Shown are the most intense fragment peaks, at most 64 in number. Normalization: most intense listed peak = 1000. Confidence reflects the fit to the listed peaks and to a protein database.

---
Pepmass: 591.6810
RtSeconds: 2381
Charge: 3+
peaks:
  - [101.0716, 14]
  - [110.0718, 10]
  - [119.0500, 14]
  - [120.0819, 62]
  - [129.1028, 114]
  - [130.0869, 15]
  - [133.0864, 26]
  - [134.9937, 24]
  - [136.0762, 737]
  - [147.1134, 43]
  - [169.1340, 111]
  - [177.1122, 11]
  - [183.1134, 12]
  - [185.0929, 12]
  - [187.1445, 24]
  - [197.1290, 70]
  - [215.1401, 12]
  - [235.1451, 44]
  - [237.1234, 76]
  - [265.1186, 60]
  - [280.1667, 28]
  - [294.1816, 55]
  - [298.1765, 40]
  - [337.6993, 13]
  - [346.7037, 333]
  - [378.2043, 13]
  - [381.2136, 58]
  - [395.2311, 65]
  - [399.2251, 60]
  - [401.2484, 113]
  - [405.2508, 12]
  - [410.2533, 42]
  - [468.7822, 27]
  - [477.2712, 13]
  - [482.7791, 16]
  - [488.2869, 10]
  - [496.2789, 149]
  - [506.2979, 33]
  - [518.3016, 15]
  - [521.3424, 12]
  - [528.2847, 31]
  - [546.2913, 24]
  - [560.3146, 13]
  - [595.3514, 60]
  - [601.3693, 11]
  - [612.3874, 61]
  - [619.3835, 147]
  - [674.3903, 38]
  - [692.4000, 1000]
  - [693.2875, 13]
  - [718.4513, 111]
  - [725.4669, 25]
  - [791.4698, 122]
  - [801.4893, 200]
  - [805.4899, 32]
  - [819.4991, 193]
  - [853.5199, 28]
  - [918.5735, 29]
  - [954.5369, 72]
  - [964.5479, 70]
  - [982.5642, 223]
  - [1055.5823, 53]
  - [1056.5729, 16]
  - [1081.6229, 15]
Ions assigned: 120.08 is imm F | 129.10 is y1-H2O | 130.09 is y1-NH3 | 136.08 is imm Y | 147.11 is y1 | 169.13 is int VP-CO | 187.14 is int TL-CO | 197.13 is int VP | 215.14 is int TL | 237.12 is int YT-CO | 265.12 is int YT | 294.18 is y2 | 298.18 is y5++ | 337.70 is y6-H2O++ | 346.70 is y6++ | 378.20 is y3-NH3 | 395.23 is y3 | 399.23 is int PVTT | 401.25 is b7-H2O++ | 405.25 is b3 | 410.25 is b7++ | 477.27 is int YTLV | 482.78 is b8-H2O++ | 488.29 is b4-H2O | 496.28 is y4 | 506.30 is b4 | 546.29 is int PVTTF | 595.35 is y5 | 601.37 is b5-H2O | 619.38 is b5 | 674.39 is y6-H2O | 692.40 is y6 | 718.45 is b6 | 791.47 is y7 | 801.49 is b7-H2O | 819.50 is b7 | 954.54 is y8 | 964.55 is b8-H2O | 982.56 is b8 | 1055.58 is y9 | 1081.62 is b9
Best candidate: KLYTLVTYVPVTTFK
Est. probability: 0.99
Chemical formula: C87H137N17O22
Cleavages seen: 12 of 14
From protein: Large ribosomal subunit protein eL31 (RPL31, P62899)
Protein's organism: Homo sapiens
Measured neutral mass: 1772.021 Da
Order taken from the database: K1-Y3

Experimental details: This sample is of Homo sapiens origin. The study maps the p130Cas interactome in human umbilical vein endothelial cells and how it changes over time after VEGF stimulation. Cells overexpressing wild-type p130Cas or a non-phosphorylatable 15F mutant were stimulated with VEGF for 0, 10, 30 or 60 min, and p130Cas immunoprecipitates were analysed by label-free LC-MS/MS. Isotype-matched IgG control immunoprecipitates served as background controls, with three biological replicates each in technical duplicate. Frag. method: HCD.